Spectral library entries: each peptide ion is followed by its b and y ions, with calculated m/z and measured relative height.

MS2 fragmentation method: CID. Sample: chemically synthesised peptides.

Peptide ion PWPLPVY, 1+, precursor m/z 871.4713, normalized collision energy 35
284.139  0.28 b2,
378.202  0.69 y3,
381.192  0.15 b3,
491.286  0.03 y4,
494.276  0.60 b4,
588.339  1.00 y5,
591.329  0.07 b5,
690.397  0.51 b6,
774.419  0.17 y6

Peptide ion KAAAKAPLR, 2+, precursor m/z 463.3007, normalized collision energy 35
175.119  0.07 y1,
200.139  0.05 b2,
235.658  0.04 b5++,
271.176  0.05 b3,
292.698  0.05 y5++,
328.216  0.07 y6++,
342.214  0.14 b4,
363.735  0.48 y7++,
376.245  0.04 b8++,
385.256  0.27 y3,
399.253  1.00 y8++,
456.293  0.38 y4,
470.309  0.11 b5,
541.346  0.04 b6,
584.388  0.34 y5,
655.425  0.23 y6,
726.462  0.30 y7,
751.482  0.09 b8,
797.499  0.32 y8

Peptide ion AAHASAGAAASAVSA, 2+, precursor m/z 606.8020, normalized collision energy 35
177.087  0.03 y2,
276.155  0.05 y3,
347.193  0.02 y4,
390.193  0.01 b10++,
434.225  0.12 y5,
438.210  0.01 b5,
469.228  0.64 b12++,
505.262  0.21 y6,
509.247  0.03 b6,
518.762  0.98 b13++,
535.765  0.02 y13++,
562.278  1.00 b14++,
566.268  0.01 b7,
571.283  0.03 y14++,
576.299  0.02 y7,
637.305  0.02 b8,
704.357  0.02 y9,
708.342  0.11 b9,
779.379  0.15 b10,
866.411  0.08 b11,
937.449  0.28 b12,
1036.517  0.26 b13

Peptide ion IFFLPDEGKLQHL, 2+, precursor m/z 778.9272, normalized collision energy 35
261.160  0.10 b2,
269.161  0.03 y2,
408.228  0.27 b3,
510.303  0.05 y4,
518.775  0.16 y9++,
521.312  0.07 b4,
575.317  0.06 y10++,
618.365  0.01 b5,
638.398  0.01 y5,
648.851  0.16 y11++,
695.420  0.06 y6,
713.380  0.15 b12++,
722.385  0.21 y12++,
733.392  0.05 b6,
824.462  0.08 y7,
862.435  0.02 b7,
919.456  0.01 b8,
939.489  0.04 y8,
1036.542  1.00 y9,
1047.551  0.02 b9,
1149.626  0.08 y10,
1160.635  0.03 b10,
1288.694  0.07 b11,
1296.695  0.06 y11

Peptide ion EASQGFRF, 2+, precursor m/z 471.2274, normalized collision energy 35
166.086  0.15 y1,
201.087  0.02 b2,
288.119  0.28 b3,
322.187  0.33 y2,
327.672  0.02 y5++,
371.188  0.02 y6++,
388.688  0.27 b7++,
406.706  0.01 y7++,
416.178  0.28 b4,
526.277  1.00 y4,
620.267  0.12 b6,
654.336  0.44 y5,
776.369  0.22 b7

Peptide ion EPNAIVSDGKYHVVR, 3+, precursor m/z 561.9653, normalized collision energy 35
373.256  0.04 y3,
429.751  0.16 y7++,
487.264  0.24 y8++,
510.315  0.02 y4,
530.780  0.63 y9++,
580.315  1.00 y10++,
636.857  0.41 y11++,
672.375  0.08 y12++,
673.378  0.02 y5,
729.397  0.08 y13++